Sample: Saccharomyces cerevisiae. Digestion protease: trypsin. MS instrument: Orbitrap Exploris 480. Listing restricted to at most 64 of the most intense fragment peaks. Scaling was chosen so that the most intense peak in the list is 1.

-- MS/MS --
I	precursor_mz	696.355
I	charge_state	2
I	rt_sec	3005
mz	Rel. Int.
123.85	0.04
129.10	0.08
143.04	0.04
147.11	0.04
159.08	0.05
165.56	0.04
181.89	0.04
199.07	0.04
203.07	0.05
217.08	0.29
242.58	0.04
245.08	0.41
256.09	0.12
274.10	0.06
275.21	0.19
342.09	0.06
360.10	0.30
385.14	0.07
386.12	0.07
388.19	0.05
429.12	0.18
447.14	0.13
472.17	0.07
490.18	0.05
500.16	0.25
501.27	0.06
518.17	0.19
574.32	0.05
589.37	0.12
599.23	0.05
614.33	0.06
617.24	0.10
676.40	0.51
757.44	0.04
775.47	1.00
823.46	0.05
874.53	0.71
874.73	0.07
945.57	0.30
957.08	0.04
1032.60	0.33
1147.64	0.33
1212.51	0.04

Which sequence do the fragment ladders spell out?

Precursor record: m/z 696.355 | charge 2+ | neutral mass 1390.695 Da.

With water plus a proton (19.018) as the starting point, the y ladder from the C-terminus reads:
y1 147.11: +128.09 = K
y2 275.21: +128.10 = K
y(n) 589.37: +314.16 = a gap consistent with K + W
y(n) 676.40: +87.03 = S
y(n) 775.47: +99.07 = V
y(n) 874.53: +99.06 = V
y(n) 945.57: +71.04 = A
y(n) 1032.60: +87.03 = S
Beyond the last y ion, up to the whole peptide (MH+): 359.10 = an unread stretch

From the N-terminus, the b series, with one proton (1.007) as its origin:
b2 245.08: +244.07 = a gap consistent with D + E, or M(+15.99) + P
b3 360.10: +115.02 = D
b4 447.14: +87.04 = S
b5 518.17: +71.03 = A
b6 617.24: +99.07 = V

Combined: [244.07 Da]DSAVVS[314.16 Da]KK. These steps give only the mass of each gap.

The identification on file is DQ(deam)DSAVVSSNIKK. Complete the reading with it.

244.07: DQ(deam), 244.070 by calculation
314.16: SNI, 314.159 by calculation
Calculated mass 1390.694 Da; observed 1390.695 Da.

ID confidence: high
Labelled peaks: y1+ 147.11, y2+ 275.21, y5+ 589.37, y6+ 676.40, y7+ 775.47, y8+ 874.53, y9+ 945.57, y10+ 1032.60, y11++ 574.32, b2+ 245.08, b3+ 360.10, b4+ 447.14, b5+ 518.17, b6+ 617.24, y1-H2O+ 129.10, b4-H2O+ 429.12, b5-H2O+ 500.16, b6-H2O+ 599.23, a2+ 217.08, a5+ 490.18, internal SA 159.08, internal DS 203.07, internal DSA-H2O 256.09, internal DSA 274.10